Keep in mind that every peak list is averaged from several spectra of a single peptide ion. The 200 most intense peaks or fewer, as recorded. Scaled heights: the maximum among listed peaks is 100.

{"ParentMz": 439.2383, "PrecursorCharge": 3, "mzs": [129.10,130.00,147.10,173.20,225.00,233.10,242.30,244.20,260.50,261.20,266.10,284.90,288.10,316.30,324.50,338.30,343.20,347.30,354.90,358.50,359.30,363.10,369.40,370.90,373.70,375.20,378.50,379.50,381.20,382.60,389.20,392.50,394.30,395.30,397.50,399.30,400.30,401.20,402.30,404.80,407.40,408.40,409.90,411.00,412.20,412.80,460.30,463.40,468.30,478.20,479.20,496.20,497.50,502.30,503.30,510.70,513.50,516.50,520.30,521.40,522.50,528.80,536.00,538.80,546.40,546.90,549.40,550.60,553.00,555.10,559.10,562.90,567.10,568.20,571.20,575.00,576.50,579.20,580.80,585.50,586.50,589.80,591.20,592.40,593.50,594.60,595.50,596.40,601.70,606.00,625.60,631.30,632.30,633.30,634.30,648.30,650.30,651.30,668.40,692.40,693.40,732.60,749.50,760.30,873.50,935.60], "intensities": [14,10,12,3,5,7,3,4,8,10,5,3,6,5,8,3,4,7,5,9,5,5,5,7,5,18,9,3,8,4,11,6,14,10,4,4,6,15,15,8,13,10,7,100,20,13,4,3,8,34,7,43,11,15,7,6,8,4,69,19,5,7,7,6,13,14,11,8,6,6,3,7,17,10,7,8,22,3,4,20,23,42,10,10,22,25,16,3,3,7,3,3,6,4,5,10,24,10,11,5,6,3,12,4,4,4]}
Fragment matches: 147.10 -> y1 +K | 520.30 -> y4 +PYL | 648.30 -> y5 +K | 749.50 -> y6 +T | 375.20 -> y6^2 | 411.00 -> y7^2 +A | 935.60 -> y8 +D | 546.40 -> y10^2 +GV | 589.80 -> y11^2 +S | 225.00 -> b2 +HS | 381.20 -> b4 +GV | 496.20 -> b5 +D | 567.10 -> b6 +A | 668.40 -> b7 +T | 585.50 -> b11^2 | 129.10 -> y1-H2O | 502.30 -> y4-H2O | 478.20 -> b5-H2O | 650.30 -> b7-H2O | 576.50 -> b11-H2O^2 | 479.20 -> b5-H2O 13C | 521.40 -> y4 13C | 651.30 -> b7-H2O 13C
ID: HSGVDATKPYLK
Estimated probability: 99%
Monoisotopic mass: 1314.6932 Da
Share of listed intensity explained: 46%
Protein match: Uncharacterized heme-binding protein C330.03c (SPCC330.03c, O74875)
Position in protein: 114-125
Taxon: Schizosaccharomyces pombe

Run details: The sample originates from Schizosaccharomyces pombe. Fragmentation | CID. Fragment tolerance: 0.5 m/z.